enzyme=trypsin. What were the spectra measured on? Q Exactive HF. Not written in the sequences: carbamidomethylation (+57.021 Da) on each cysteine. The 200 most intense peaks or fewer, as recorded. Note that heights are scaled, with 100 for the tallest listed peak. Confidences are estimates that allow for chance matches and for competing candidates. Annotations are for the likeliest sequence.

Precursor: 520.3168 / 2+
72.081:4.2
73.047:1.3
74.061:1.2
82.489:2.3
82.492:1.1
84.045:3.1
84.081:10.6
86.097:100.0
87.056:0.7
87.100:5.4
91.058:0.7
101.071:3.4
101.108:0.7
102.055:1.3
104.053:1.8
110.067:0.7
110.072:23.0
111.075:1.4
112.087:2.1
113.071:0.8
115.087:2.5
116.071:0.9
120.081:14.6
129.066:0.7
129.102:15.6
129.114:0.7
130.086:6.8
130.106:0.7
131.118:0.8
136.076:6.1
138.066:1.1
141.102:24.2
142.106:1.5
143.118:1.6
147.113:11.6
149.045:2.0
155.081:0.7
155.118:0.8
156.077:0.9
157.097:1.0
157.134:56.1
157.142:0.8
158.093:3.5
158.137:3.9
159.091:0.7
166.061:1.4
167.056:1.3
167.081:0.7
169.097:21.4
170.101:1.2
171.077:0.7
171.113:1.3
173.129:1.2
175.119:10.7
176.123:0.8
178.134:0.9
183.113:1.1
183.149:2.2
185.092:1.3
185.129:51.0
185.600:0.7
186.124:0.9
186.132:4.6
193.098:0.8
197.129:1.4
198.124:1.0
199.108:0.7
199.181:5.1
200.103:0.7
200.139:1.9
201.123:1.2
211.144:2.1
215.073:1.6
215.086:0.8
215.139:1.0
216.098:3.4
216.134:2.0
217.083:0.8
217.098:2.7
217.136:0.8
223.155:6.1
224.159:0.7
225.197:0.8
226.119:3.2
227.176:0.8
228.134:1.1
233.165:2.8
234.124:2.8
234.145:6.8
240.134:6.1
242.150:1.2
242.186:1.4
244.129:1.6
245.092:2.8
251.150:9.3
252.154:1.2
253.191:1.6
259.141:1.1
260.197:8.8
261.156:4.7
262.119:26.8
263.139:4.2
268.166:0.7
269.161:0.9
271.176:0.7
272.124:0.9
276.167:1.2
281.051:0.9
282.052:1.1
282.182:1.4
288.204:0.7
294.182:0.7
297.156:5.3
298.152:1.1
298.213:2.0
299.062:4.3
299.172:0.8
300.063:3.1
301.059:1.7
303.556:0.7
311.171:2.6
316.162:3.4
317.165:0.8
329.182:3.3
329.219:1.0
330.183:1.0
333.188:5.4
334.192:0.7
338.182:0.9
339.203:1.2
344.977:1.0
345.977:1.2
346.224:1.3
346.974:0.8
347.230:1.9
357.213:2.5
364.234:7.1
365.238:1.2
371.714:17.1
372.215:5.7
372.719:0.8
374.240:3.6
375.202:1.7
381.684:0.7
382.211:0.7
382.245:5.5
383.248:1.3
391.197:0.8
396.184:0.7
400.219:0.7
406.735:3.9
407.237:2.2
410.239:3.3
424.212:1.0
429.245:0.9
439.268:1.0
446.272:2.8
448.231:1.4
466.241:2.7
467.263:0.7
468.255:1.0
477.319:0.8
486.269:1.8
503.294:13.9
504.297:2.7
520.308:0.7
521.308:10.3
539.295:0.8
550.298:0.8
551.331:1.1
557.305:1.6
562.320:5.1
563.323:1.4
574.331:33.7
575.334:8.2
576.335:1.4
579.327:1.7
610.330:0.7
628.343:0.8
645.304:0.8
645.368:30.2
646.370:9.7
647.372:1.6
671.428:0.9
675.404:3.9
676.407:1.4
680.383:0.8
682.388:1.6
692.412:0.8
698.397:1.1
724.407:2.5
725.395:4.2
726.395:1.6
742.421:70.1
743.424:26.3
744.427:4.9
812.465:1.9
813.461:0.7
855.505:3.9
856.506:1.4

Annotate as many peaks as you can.
86.097 → imm(L/I)
742.421 → y8
157.134 → a2
185.129 → b2
574.331 → y6
645.368 → y7
743.424 → y8 isotope
141.102 → PA-CO internal
169.097 → PA internal
371.714 → y8²⁺
503.294 → y5
175.119 → y1
646.370 → y7 isotope
575.334 → y6 isotope
240.134 → PAA internal
372.215 → y8²⁺ isotope
333.188 → y3
87.100 → imm(L/I) isotope
297.156 → PAAG internal
199.181 → II-CO internal
744.427 → y8 2nd isotope
186.132 → b2 isotope
725.395 → y8-NH3
158.137 → a2 isotope
855.505 → y9
158.093 → y1-NH3
316.162 → y3-NH3
101.071 → AG-CO internal
329.182 → GLGT internal
410.239 → PAAGL internal
446.272 → y4
504.297 → y5 isotope
724.407 → y8-H2O
183.149 → IP-CO internal
112.087 → imm(R-NH3)
211.144 → IP internal
298.213 → b3
486.269 → y5-NH3
726.395 → y8-NH3 isotope
647.372 → y7 2nd isotope
557.305 → y6-NH3
143.118 → GL-CO internal
142.106 → PA-CO internal isotope
576.335 → y6 2nd isotope
856.506 → y9 isotope
282.182 → IPA internal
171.113 → GL internal
74.061 → imm(T)
276.167 → y2
242.150 → AGL internal
170.101 → PA internal isotope
228.134 → GLG internal
259.141 → y2-NH3
330.183 → GLGT internal isotope
429.245 → y4-NH3
176.123 → y1 isotope
372.719 → y8²⁺ 2nd isotope
317.165 → y3-NH3 isotope
628.343 → y7-NH3
299.172 → AGLG internal
227.176 → II internal
200.103 → AAG internal
334.192 → y3 isotope
467.263 → PAAGLG internal
129.114 → imm(R)
129.066 → AG internal

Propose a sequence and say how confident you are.
AIIPAAGLGTR (prob. 99%)

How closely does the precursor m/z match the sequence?
The computed m/z is 520.3166; the error is therefore +0.5 ppm.

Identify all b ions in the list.
b2 and b3.